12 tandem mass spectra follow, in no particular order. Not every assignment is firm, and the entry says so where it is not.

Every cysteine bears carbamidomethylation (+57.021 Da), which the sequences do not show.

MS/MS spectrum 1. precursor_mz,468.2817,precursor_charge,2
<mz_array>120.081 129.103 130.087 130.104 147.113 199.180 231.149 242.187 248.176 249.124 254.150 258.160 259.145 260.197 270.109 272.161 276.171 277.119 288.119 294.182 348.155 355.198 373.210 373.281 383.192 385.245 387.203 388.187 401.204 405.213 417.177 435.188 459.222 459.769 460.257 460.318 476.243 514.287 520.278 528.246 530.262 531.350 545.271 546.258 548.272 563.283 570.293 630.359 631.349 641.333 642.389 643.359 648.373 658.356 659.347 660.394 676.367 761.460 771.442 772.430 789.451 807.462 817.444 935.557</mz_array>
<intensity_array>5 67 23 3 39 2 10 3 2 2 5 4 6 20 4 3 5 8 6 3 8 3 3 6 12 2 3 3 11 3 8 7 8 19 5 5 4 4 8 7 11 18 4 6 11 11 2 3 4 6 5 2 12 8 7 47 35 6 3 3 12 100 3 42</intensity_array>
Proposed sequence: KFEASLIK, 99%
Calculated monoisotopic mass: 934.5488 Da
Precursor mass error: +0.1 ppm
Assignments:
120.08 → F immonium
129.10 → y1-H2O
130.09 → y1-NH3
130.10 → y1-H2O isotope
147.11 → y1
242.19 → y2-H2O
248.18 → a2
249.12 → internal-FE-CO
254.15 → internal-ASL-H2O
258.16 → b2-H2O
259.15 → b2-NH3
260.20 → y2
270.11 → internal-EAS-H2O
272.16 → internal-ASL
276.17 → b2
277.12 → internal-FE
288.12 → internal-EAS
348.16 → internal-FEA
373.28 → y3
385.25 → internal-ASLI
387.20 → b3-H2O
388.19 → b3-NH3
401.20 → internal-EASL
405.21 → b3
435.19 → internal-FEAS
459.22 → b4-NH3
459.77 → prec-NH3²⁺
460.32 → y4
531.35 → y5
545.27 → b5-H2O
546.26 → b5-NH3
563.28 → b5
642.39 → y6-H2O
648.37 → a6
658.36 → b6-H2O
659.35 → b6-NH3
660.39 → y6
676.37 → b6
761.46 → a7
771.44 → b7-H2O
772.43 → b7-NH3
789.45 → b7
807.46 → y7
935.56 → prec

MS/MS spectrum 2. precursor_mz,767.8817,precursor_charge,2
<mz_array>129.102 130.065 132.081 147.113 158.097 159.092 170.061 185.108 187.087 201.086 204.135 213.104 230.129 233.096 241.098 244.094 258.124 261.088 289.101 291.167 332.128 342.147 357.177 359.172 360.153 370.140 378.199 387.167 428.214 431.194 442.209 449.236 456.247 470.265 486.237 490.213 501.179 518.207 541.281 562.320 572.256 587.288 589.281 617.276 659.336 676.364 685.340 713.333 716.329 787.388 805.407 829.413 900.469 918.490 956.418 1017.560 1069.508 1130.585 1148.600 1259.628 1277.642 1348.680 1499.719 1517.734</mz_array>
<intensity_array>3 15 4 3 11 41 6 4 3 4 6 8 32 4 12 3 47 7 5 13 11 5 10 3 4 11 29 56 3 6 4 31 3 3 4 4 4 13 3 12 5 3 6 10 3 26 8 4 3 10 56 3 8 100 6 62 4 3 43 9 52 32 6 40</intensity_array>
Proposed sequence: WAEMVIENIASSGK, 99%
Calculated monoisotopic mass: 1533.7497 Da
Precursor mass error: -0.6 ppm
Assignments:
129.10 → y1-H2O
147.11 → y1
159.09 → W immonium
201.09 → internal-AE
204.14 → y2
230.13 → a2
244.09 → internal-EN
258.12 → b2
291.17 → y3
332.13 → internal-AEM
357.18 → internal-IEN
359.17 → a3
378.20 → y4
387.17 → b3
428.21 → internal-ENIA
431.19 → internal-AEMV
449.24 → y5
456.25 → internal-VIEN
470.27 → internal-IENI
490.21 → a4
518.21 → b4
562.32 → y6
589.28 → a5
617.28 → b5
659.34 → y7-NH3
676.36 → y7
805.41 → y8
918.49 → y9
956.42 → b8-NH3
1017.56 → y10
1069.51 → b9-NH3
1130.59 → y11-H2O
1148.60 → y11
1259.63 → y12-H2O
1277.64 → y12
1348.68 → y13

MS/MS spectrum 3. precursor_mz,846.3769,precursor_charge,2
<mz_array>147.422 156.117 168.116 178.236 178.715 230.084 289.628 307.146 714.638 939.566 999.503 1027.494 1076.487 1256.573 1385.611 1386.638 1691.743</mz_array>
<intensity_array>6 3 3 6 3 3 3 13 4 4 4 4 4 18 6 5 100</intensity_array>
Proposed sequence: ACDRLPQSVNDECK, 90%
Calculated monoisotopic mass: 1690.7403 Da
Precursor mass error: -0.6 ppm
Assignments:
307.15 → y2
999.50 → a9
1027.49 → b9
1076.49 → y9
1256.57 → b11
1385.61 → b12
1691.74 → prec

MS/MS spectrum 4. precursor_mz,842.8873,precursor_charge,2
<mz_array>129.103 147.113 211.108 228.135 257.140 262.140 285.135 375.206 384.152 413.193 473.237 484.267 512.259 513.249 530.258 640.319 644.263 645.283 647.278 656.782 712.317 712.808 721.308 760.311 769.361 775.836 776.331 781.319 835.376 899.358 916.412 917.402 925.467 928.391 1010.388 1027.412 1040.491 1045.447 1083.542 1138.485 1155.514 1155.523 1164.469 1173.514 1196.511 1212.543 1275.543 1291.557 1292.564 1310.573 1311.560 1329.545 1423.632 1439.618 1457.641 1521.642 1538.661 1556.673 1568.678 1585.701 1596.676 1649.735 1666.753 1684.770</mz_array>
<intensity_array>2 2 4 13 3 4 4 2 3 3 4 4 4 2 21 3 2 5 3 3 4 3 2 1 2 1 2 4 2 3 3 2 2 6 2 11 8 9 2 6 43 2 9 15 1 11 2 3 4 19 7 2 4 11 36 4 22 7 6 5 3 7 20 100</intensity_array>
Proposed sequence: VQFHQERDDGPNDK, 99%
Calculated monoisotopic mass: 1683.7601 Da
Precursor mass error: -0.0 ppm
Assignments:
129.10 → y1-H2O
147.11 → y1
211.11 → b2-NH3
228.14 → b2
257.14 → internal-FH-CO
262.14 → y2
285.14 → internal-FH
375.21 → b3
384.15 → internal-DGPN
413.19 → internal-QFH
473.24 → y4
484.27 → a4
512.26 → b4
530.26 → y5
640.32 → b5
645.28 → y6
647.28 → y11-NH3²⁺
712.32 → b12²⁺
760.31 → y7
769.36 → b6
916.41 → y8
925.47 → b7
1040.49 → b8
1045.45 → y9
1138.49 → b9-NH3
1155.51 → b9
1173.51 → y10
1212.54 → b10
1292.56 → b11-NH3
1310.57 → y11
1423.63 → b12
1439.62 → y12-H2O
1457.64 → y12
1521.64 → b13-NH3
1538.66 → b13
1568.68 → y13-NH3
1585.70 → y13
1684.77 → prec

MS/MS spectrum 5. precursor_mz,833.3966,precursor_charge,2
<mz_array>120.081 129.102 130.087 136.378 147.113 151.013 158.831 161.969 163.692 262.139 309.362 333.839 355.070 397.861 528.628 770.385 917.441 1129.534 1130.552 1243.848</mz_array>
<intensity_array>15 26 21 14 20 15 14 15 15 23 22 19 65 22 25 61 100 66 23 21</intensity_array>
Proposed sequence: GVDLNRDFPDQFDK, 90%
Calculated monoisotopic mass: 1664.7794 Da
Precursor mass error: -0.5 ppm
Assignments:
120.08 → F immonium
129.10 → a2
130.09 → y1-NH3
147.11 → y1
262.14 → y2
770.39 → b7
917.44 → b8
1129.53 → b10

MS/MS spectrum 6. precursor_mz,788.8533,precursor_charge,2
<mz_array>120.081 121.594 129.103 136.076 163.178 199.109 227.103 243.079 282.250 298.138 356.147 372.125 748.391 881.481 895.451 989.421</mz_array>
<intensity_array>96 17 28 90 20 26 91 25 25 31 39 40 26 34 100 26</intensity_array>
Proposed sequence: [-17.0265]-QMEFYFSDANLTK, 90%
Calculated monoisotopic mass: 1575.6915 Da
Precursor mass error: +0.3 ppm
Assignments:
120.08 → F immonium
129.10 → y1-H2O
136.08 → Y immonium
243.08 → b2
372.13 → b3
748.39 → y7
895.45 → y8

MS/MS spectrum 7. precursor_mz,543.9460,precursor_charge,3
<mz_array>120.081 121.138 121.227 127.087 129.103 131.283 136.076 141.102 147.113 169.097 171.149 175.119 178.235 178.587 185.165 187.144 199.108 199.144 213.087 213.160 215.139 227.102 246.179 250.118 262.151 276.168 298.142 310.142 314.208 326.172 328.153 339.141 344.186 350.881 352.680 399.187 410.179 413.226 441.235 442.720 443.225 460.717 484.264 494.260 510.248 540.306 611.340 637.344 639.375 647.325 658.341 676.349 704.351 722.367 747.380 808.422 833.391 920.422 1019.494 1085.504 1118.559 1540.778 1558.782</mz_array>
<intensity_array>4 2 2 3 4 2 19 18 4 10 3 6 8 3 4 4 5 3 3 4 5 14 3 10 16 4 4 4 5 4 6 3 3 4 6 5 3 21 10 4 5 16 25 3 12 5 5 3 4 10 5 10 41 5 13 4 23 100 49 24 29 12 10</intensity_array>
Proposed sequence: APETLVVSEGYAHTR, 99%
Calculated monoisotopic mass: 1628.8158 Da
Precursor mass error: +0.2 ppm
Assignments:
136.08 → Y immonium
141.10 → a2
169.10 → b2
171.15 → internal-VV-CO
175.12 → y1
185.17 → internal-LV-CO
187.14 → internal-TL-CO
199.11 → internal-PE-CO
199.14 → internal-VV
213.16 → internal-LV
215.14 → internal-TL
227.10 → internal-PE
276.17 → y2
298.14 → b3
310.14 → internal-PET-H2O
314.21 → internal-TLV
328.15 → internal-PET
352.68 → y6²⁺
399.19 → b4
413.23 → y3
441.24 → internal-PETL
460.72 → y8²⁺
484.26 → y4
494.26 → b5-H2O
510.25 → y9²⁺
540.31 → internal-PETLV
611.34 → b6
639.38 → internal-PETLVV
647.33 → y5
658.34 → y12-NH3²⁺
704.35 → y6
722.37 → y13-H2O²⁺
833.39 → y7
920.42 → y8
1019.49 → y9
1118.56 → y10
1540.78 → y14-H2O
1558.78 → y14

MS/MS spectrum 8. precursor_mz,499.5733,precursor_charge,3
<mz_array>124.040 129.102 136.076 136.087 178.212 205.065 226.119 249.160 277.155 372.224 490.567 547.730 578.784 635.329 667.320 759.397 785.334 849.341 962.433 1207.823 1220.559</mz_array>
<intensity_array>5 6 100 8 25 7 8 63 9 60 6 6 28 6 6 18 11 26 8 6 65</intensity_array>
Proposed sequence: YLGM[+15.9949]EQSGKDPQK, 90%
Calculated monoisotopic mass: 1495.6977 Da
Precursor mass error: +0.3 ppm
Assignments:
129.10 → y1-H2O
136.08 → Y immonium
205.07 → internal-GM[+15.9949]
226.12 → internal-PQ
249.16 → a2
277.16 → b2
372.22 → y3
635.33 → y12-CH4SO²⁺
667.32 → y12²⁺
759.40 → y7
1220.56 → y11

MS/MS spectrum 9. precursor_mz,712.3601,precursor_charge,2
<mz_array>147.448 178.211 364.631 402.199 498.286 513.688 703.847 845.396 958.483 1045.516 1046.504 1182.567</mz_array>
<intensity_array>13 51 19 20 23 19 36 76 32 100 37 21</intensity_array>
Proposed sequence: QLHSITMDVHSR, 90%
Calculated monoisotopic mass: 1422.7038 Da
Precursor mass error: +1.3 ppm
Assignments:
498.29 → y4
703.85 → prec-NH3²⁺
845.40 → y7
958.48 → y8
1045.52 → y9
1182.57 → y10

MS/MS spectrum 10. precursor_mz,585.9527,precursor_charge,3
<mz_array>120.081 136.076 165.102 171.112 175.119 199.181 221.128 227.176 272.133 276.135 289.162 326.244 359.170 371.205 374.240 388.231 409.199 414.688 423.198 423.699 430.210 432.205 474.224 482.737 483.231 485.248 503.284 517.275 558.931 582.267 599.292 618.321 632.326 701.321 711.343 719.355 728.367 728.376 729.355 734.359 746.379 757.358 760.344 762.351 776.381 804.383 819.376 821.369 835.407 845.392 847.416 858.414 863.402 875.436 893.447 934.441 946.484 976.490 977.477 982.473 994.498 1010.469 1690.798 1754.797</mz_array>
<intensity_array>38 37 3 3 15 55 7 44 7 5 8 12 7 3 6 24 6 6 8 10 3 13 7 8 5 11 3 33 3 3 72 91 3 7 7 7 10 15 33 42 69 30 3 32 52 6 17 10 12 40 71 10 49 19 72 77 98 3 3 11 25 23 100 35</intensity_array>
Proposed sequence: ERAQNYTFQTEVNR, 99%
Calculated monoisotopic mass: 1754.8336 Da
Precursor mass error: +1.5 ppm
Assignments:
120.08 → F immonium
136.08 → Y immonium
175.12 → y1
272.13 → y2-NH3
276.14 → internal-FQ
289.16 → y2
371.21 → y3-NH3
388.23 → y3
423.20 → b7-H2O²⁺
432.21 → b7²⁺
485.25 → b4
517.28 → y4
582.27 → b5-NH3
599.29 → b5
618.32 → y5
728.37 → y6-H2O
729.36 → y6-NH3
734.36 → a6
746.38 → y6
762.35 → b6
835.41 → a7
845.39 → b7-H2O
863.40 → b7
875.44 → y7-H2O
893.45 → y7
976.49 → y8-H2O
977.48 → y8-NH3
982.47 → a8
994.50 → y8
1010.47 → b8

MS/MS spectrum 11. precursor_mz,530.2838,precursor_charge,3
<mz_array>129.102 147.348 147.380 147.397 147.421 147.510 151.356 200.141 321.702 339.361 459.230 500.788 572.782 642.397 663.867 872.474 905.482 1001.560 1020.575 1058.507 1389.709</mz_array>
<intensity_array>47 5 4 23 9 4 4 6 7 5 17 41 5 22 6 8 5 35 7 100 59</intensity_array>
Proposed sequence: AKPTTM[+15.9949]AETPELKR, 60%
Assignments:
200.14 → b2
321.70 → y5²⁺
642.40 → y5
1389.71 → y12

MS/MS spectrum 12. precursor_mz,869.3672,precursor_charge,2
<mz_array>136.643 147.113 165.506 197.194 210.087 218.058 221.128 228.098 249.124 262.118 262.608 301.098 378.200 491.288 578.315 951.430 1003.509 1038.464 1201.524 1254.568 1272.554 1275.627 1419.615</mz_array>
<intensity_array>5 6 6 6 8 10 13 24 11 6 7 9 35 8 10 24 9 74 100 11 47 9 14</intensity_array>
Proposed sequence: GCTFAYSDEESLSGSK, 99%
Calculated monoisotopic mass: 1736.7199 Da
Precursor mass error: -0.1 ppm
Assignments:
147.11 → y1
218.06 → b2
221.13 → internal-TF-CO
249.12 → internal-TF
301.10 → b3-H2O
378.20 → y4
491.29 → y5
578.32 → y6
951.43 → y9
1038.46 → y10
1201.52 → y11
1254.57 → y12-H2O
1272.55 → y12
1419.62 → y13

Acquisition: The study's record names Spodoptera frugiperda and Trichoplusia ni. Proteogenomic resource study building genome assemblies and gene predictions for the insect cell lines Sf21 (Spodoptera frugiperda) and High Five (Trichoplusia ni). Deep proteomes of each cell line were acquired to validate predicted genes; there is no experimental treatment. Proteins were proteolysed with trypsin. Fragment peaks have been charge-reduced to 1+ wherever their charge could be determined.